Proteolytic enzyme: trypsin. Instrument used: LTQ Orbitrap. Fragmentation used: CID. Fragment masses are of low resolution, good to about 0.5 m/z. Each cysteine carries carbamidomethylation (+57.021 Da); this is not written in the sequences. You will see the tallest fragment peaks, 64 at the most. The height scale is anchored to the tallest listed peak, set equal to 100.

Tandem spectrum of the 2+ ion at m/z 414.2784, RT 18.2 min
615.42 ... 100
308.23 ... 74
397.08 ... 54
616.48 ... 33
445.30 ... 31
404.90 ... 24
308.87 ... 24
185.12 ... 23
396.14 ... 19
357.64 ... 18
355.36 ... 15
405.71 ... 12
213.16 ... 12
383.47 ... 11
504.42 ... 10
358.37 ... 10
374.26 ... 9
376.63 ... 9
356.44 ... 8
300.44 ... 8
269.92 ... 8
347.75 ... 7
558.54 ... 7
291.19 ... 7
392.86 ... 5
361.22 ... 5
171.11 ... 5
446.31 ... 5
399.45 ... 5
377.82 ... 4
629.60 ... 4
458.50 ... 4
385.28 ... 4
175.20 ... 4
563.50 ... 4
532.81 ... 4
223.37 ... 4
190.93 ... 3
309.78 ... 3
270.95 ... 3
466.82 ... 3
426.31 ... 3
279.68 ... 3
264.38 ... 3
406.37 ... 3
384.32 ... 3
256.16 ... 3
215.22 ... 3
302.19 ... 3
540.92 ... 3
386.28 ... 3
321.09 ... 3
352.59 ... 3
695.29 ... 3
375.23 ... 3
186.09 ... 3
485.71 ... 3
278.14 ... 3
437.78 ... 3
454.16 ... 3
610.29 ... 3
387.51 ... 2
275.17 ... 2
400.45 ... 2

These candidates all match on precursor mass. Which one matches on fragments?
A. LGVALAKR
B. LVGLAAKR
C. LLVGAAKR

B. Number of matched b and y ions: 8 for A, 13 for B and 7 for C.

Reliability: firm, 98%
Labelled peaks:
| m/z | ion |
|---|---|
| 175.20 | y1 |
| 374.26 | y3 |
| 445.30 | y4 |
| 615.42 | y6 |
| 308.23 | y6(2+) |
| 357.64 | y7(2+) |
| 213.16 | b2 |
| 185.12 | a2 |
| 375.23 | y3 13C |
| 446.31 | y4 13C |
| 616.48 | y6 13C |